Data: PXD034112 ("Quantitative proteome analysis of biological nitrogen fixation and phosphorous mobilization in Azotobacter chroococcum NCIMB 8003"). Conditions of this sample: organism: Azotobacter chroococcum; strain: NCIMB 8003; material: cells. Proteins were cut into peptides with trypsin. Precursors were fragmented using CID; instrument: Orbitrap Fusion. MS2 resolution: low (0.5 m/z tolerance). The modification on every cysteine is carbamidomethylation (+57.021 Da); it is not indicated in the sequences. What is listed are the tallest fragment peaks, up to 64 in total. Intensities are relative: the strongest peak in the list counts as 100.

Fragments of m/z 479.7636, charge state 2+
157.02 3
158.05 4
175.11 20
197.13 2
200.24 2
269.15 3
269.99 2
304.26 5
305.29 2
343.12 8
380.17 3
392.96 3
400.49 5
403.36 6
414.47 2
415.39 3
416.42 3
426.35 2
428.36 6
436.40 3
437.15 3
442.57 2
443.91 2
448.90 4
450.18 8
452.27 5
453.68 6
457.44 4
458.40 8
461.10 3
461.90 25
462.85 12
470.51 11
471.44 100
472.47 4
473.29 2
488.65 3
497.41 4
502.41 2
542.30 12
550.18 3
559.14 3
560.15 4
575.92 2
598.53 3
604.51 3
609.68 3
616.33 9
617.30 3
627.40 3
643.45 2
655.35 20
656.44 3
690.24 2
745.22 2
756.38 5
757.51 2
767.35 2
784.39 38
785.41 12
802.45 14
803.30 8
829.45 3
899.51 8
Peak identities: 158.05 (y1-NH3) | 175.11 (y1) | 197.13 (b2-NH3) | 304.26 (y2) | 343.12 (b3) | 470.51 (precursor-H2O(2+)) | 542.30 (b5) | 616.33 (y5) | 617.30 (y5 M+1) | 627.40 (a6) | 655.35 (b6) | 656.44 (b6 M+1) | 756.38 (a7) | 767.35 (b7-NH3) | 784.39 (b7) | 802.45 (y7) | 803.30 (y7 M+1)
Likeliest peptide: RGEQALER
Conf.: 0.99
Modifications: none
Molecular formula: C38H67N15O14
Mass error: +14.0 ppm
Matched intensity: 36%
Cleavages seen: 5 of 7
Neutral mass: 957.513 Da
Order not shown by the fragments: G2-E3, Q4-A5